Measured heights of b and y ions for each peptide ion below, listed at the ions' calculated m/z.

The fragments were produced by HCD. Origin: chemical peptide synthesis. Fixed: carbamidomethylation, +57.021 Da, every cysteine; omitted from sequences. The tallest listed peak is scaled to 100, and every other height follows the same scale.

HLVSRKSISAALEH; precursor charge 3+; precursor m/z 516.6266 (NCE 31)
156.077 Th / 100.00 y1
649.365 Th / 44.48 y12++
251.150 Th / 27.71 b2
705.907 Th / 25.85 y13++
696.902 Th / 23.80 b13++
632.380 Th / 18.85 b12++
575.838 Th / 14.75 b11++
285.119 Th / 6.23 y2
599.831 Th / 5.02 y11++
540.320 Th / 4.08 b10++
350.219 Th / 2.82 b3
235.124 Th / 1.81 y4++

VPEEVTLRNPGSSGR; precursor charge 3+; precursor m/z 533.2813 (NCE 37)
701.358 Th / 100.00 y13++
636.836 Th / 75.63 y12++
749.884 Th / 43.46 y14++
572.315 Th / 31.37 y11++
522.781 Th / 22.01 y10++
560.279 Th / 12.01 y6
674.322 Th / 7.28 y7
197.128 Th / 6.34 b2
472.257 Th / 5.87 y9++
175.119 Th / 4.78 y1
463.226 Th / 3.25 y5
415.715 Th / 2.58 y8++
455.214 Th / 2.10 b4
280.643 Th / 2.07 y6++
406.204 Th / 2.02 y4
319.172 Th / 0.72 y3
326.171 Th / 0.71 b3
683.852 Th / 0.62 b13++

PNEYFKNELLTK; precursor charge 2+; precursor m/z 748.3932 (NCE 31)
248.160 Th / 100.00 y2
341.146 Th / 94.19 b3
212.103 Th / 89.40 b2
699.867 Th / 39.18 y11++
147.113 Th / 38.99 y1
992.578 Th / 37.28 y8
717.414 Th / 34.67 y6
504.209 Th / 33.50 b4
361.245 Th / 31.27 y3
845.509 Th / 31.10 y7
1155.641 Th / 28.54 y9
474.329 Th / 19.59 y4
651.277 Th / 18.30 b5
1284.683 Th / 18.24 y10
1248.626 Th / 13.57 b10
1135.542 Th / 13.24 b9
642.845 Th / 11.38 y10++
1022.458 Th / 10.97 b8
1398.726 Th / 9.14 y11
779.372 Th / 8.44 b6
603.371 Th / 8.40 y5
568.275 Th / 7.28 b9++
511.733 Th / 6.63 b8++
578.324 Th / 6.28 y9++
675.340 Th / 4.38 b11++
624.817 Th / 4.06 b10++
893.415 Th / 3.58 b7
1349.674 Th / 3.23 b11
496.792 Th / 2.53 y8++
447.211 Th / 0.99 b7++
423.258 Th / 0.98 y7++

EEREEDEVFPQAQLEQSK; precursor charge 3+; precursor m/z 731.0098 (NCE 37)
917.348 Th / 100.00 b7
1016.417 Th / 51.03 b8
788.306 Th / 50.49 b6
1028.537 Th / 39.14 y9
803.426 Th / 38.38 y7
514.772 Th / 29.08 y9++
1163.485 Th / 24.56 b9
604.330 Th / 18.49 y5
491.246 Th / 15.82 y4
234.145 Th / 13.85 y2
931.484 Th / 12.49 y8
362.203 Th / 10.99 y3
732.389 Th / 9.99 y6
673.279 Th / 5.86 b5
147.113 Th / 5.02 y1
415.194 Th / 4.02 b3
1175.605 Th / 2.62 y10
588.306 Th / 2.59 y10++
459.178 Th / 2.28 b7++
544.236 Th / 2.14 b4
259.092 Th / 1.14 b2
730.320 Th / 0.77 b12++
394.656 Th / 0.74 b6++
1388.596 Th / 0.59 b11

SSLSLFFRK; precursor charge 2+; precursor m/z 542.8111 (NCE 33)
797.467 Th / 100.00 y6
597.351 Th / 53.12 y4
710.435 Th / 39.53 y5
910.551 Th / 21.70 y7
175.071 Th / 17.55 b2
455.779 Th / 15.22 y7++
450.282 Th / 14.97 y3
399.237 Th / 11.72 y6++
499.295 Th / 8.58 y8++
375.187 Th / 7.79 b4
288.155 Th / 7.17 b3
355.721 Th / 4.32 y5++
303.214 Th / 3.64 y2
997.583 Th / 2.19 y8
147.113 Th / 1.99 y1
938.509 Th / 1.41 b8
299.179 Th / 1.34 y4++
488.271 Th / 1.03 b5
635.340 Th / 0.32 b6

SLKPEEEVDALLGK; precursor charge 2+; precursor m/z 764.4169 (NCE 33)
1199.615 Th / 100.00 y11
664.359 Th / 40.80 y12++
204.134 Th / 26.51 y2
147.113 Th / 23.40 y1
600.311 Th / 22.61 y11++
201.123 Th / 22.14 b2
317.218 Th / 16.60 y3
501.340 Th / 15.65 y5
616.366 Th / 9.03 y6
430.302 Th / 8.72 y4
973.520 Th / 8.45 y9
1102.563 Th / 8.18 y10
1098.531 Th / 7.93 b10
1327.710 Th / 7.17 y12
1211.615 Th / 6.88 b11
329.218 Th / 5.62 b3
912.467 Th / 5.33 b8
426.271 Th / 3.62 b4
514.251 Th / 3.58 b9++

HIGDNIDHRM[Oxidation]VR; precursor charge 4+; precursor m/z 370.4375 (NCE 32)
357.695 Th / 100.00 y5++
251.150 Th / 84.18 b2
423.199 Th / 68.55 b4
537.242 Th / 52.83 b5
175.119 Th / 37.99 y1
415.208 Th / 25.12 y6++
308.172 Th / 24.27 b3
274.187 Th / 6.60 y2
238.799 Th / 6.48 y5+++
289.166 Th / 5.96 y4++
277.141 Th / 5.34 y6+++
471.751 Th / 5.25 y7++
421.223 Th / 5.17 y3
614.796 Th / 2.01 y10++
314.836 Th / 1.90 y7+++
714.383 Th / 1.71 y5

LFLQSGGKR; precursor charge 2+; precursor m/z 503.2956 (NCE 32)
745.432 Th / 100.00 y7
632.347 Th / 74.90 y6
504.289 Th / 66.46 y5
261.160 Th / 66.31 b2
373.219 Th / 28.56 y7++
446.754 Th / 25.17 y8++
892.500 Th / 16.46 y8
417.257 Th / 15.00 y4
175.119 Th / 11.35 y1
374.244 Th / 6.52 b3
316.677 Th / 6.11 y6++
360.235 Th / 2.08 y3
303.214 Th / 0.96 y2
589.334 Th / 0.88 b5
502.302 Th / 0.83 b4
252.648 Th / 0.36 y5++

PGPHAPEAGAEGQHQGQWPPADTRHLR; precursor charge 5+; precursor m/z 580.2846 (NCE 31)
341.709 Th / 100.00 y5++
531.794 Th / 80.81 y9++
714.351 Th / 46.97 y19+++
460.230 Th / 44.43 b5
717.373 Th / 36.30 y12++
738.030 Th / 33.74 y20+++
343.666 Th / 31.01 b7++
483.267 Th / 24.69 y8++
379.185 Th / 24.22 b8++
732.834 Th / 23.13 b15++
781.403 Th / 22.66 y13++
628.651 Th / 22.16 y16+++
671.665 Th / 21.77 y17+++
389.193 Th / 19.04 b4
624.833 Th / 18.69 y10++
407.696 Th / 15.69 b9++
695.344 Th / 15.47 y18+++
175.119 Th / 15.38 y1
686.326 Th / 14.84 b7
825.374 Th / 14.59 b17++
566.957 Th / 14.38 y14+++
814.384 Th / 14.32 b9
155.081 Th / 9.14 b2
443.214 Th / 8.71 b10++
757.363 Th / 8.35 b8
849.932 Th / 7.34 y14++
813.395 Th / 7.23 y22+++
195.100 Th / 6.43 b4++
230.619 Th / 5.23 b5++
279.145 Th / 4.69 b6++
885.421 Th / 4.61 b10
354.865 Th / 4.43 y9+++
918.414 Th / 4.33 b18++
488.892 Th / 4.24 b15+++
781.044 Th / 4.16 y21+++
507.736 Th / 3.99 b11++
682.411 Th / 3.96 y5
942.472 Th / 3.89 y16++
612.612 Th / 3.34 b18+++
600.276 Th / 3.27 b13++
688.863 Th / 2.95 y11++
425.262 Th / 2.57 y3
557.283 Th / 2.43 b6
446.206 Th / 2.35 b14+++
507.899 Th / 2.24 b16+++
322.514 Th / 2.06 y8+++
252.134 Th / 1.80 b3